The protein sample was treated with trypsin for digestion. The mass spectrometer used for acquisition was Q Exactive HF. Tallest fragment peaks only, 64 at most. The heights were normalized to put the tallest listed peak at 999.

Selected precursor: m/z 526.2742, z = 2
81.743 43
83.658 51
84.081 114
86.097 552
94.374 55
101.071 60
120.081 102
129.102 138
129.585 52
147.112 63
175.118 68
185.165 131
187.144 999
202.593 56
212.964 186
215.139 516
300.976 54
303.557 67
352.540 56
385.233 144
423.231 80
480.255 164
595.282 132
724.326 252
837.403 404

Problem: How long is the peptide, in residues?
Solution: 9 residues in total.

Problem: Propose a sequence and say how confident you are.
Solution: TLLEDGTFR, probability 99%

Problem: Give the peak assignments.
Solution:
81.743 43 unassigned
83.658 51 unassigned
84.081 114 unassigned
86.097 552 immonium L/I
94.374 55 unassigned
101.071 60 unassigned
120.081 102 immonium F
129.102 138 unassigned
129.585 52 unassigned
147.112 63 unassigned
175.118 68 y1
185.165 131 unassigned
187.144 999 a2
202.593 56 unassigned
212.964 186 unassigned
215.139 516 b2
300.976 54 unassigned
303.557 67 unassigned
352.540 56 unassigned
385.233 144 unassigned
423.231 80 y3
480.255 164 y4
595.282 132 y5
724.326 252 y6
837.403 404 y7

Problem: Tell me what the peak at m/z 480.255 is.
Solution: At m/z 480.255: y4, corresponding to the last 4 residues (GTFR), charge 1+.

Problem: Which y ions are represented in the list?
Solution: y1, y3, y4, y5, y6 and y7.

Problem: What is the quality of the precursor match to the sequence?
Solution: Theoretical m/z 526.2746; mass error -0.7 ppm.